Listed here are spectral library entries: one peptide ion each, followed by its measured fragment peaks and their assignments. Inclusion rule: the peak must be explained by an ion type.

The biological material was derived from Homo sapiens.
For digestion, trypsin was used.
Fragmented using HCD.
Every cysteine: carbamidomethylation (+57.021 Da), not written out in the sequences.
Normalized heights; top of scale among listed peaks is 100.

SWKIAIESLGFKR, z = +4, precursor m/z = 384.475
(120.082,11) = immonium F
(157.134,22) = internal IA-CO
(159.092,17) = immonium W
(175.120,23) = y1
(185.129,15) = internal IA
(199.072,8) = internal ES-H2O
(215.140,11) = internal IE-CO
(217.083,6) = internal ES
(243.135,7) = internal IE
(246.124,28) = a2
(254.156,21) = y4++
(274.119,14) = b2
(303.216,11) = y2
(310.699,17) = y5++
(315.181,5) = internal WK
(354.215,31) = y6++
(409.730,72) = y7-H2O++
(418.736,39) = y7++
(421.260,7) = y11+++
(450.286,16) = y3
(475.279,19) = y8++
(490.281,6) = y4-NH3
(497.288,9) = b4-H2O
(507.305,100) = y4
(510.798,20) = y9++
(515.298,16) = b4
(558.334,6) = y10-H2O++
(567.340,14) = y10++
(586.336,26) = b5
(620.390,23) = y5
(631.387,7) = y11++
(631.889,7) = y11++ 13C
(707.421,47) = y6
(818.450,9) = y7-H2O
(836.466,38) = y7
(949.549,8) = y8
(1020.584,6) = y9
Conf.: near certain